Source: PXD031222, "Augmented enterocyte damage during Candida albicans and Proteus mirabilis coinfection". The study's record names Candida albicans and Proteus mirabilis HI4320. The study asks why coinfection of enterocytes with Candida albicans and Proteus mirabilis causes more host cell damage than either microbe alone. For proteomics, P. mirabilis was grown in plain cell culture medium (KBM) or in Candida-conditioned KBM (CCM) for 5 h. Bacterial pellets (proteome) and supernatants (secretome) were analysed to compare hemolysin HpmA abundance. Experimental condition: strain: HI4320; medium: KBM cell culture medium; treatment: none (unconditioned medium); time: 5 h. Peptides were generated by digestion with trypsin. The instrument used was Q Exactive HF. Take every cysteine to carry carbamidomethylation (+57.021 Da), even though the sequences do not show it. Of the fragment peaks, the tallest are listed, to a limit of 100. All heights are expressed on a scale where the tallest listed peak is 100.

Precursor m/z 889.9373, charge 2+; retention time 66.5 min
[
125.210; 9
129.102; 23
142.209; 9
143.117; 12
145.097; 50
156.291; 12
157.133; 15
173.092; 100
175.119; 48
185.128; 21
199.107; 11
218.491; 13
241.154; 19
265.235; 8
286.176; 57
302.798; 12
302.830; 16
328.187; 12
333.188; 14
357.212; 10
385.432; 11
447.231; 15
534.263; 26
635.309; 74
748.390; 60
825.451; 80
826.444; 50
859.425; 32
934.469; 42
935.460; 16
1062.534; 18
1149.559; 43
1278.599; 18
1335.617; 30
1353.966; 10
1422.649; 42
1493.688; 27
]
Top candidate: TALASGESQWITSNASR [almost certain, 99%]
Modifications: none
Elemental formula: C74H119N23O28
Calculated mass: 1777.8595 Da
Matched intensity: 67%
Ions assigned: 145.097 = a2+ | 157.133 = internal AL-CO | 173.092 = b2+ | 175.119 = y1+ | 185.128 = internal AL | 286.176 = b3+ | 333.188 = y3+ | 357.212 = b4+ | 447.231 = y4+ | 534.263 = y5+ | 635.309 = y6+ | 748.390 = y7+ | 934.469 = y8+ | 1062.534 = y9+ | 1149.559 = y10+ | 1278.599 = y11+ | 1335.617 = y12+ | 1422.649 = y13+ | 1493.688 = y14+